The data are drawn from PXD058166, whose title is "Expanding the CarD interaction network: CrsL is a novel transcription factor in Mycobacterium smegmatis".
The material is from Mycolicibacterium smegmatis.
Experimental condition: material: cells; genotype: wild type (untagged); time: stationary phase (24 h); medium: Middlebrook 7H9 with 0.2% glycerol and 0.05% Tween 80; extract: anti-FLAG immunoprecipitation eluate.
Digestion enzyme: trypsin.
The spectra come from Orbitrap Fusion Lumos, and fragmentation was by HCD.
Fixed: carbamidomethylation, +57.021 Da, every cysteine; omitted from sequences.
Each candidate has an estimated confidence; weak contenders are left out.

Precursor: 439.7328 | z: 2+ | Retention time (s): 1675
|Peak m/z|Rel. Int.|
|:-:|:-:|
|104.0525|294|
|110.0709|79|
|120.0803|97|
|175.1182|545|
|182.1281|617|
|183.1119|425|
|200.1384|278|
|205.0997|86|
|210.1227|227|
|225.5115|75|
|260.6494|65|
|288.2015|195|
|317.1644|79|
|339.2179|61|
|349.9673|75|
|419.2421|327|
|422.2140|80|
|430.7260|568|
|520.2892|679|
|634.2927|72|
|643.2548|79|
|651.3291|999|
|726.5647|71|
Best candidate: QVMTMLR
Conf.: confident
Lower-ranked matches: n/a
Mods: none
Chemical formula: C36H67N11O10S2
Calculated mass: 877.4514 Da
Backbone bonds with an ion: 5 of 6
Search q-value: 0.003
Precursor neutral mass: 877.451 Da
Ion assignments:
104.05: imm. M
175.12: y1
200.14: a2
210.12: b2-H2O
260.65: y4²⁺
288.20: y2
317.16: y5-H2O²⁺
419.24: y3
430.73: precursor-H2O²⁺
520.29: y4
651.33: y5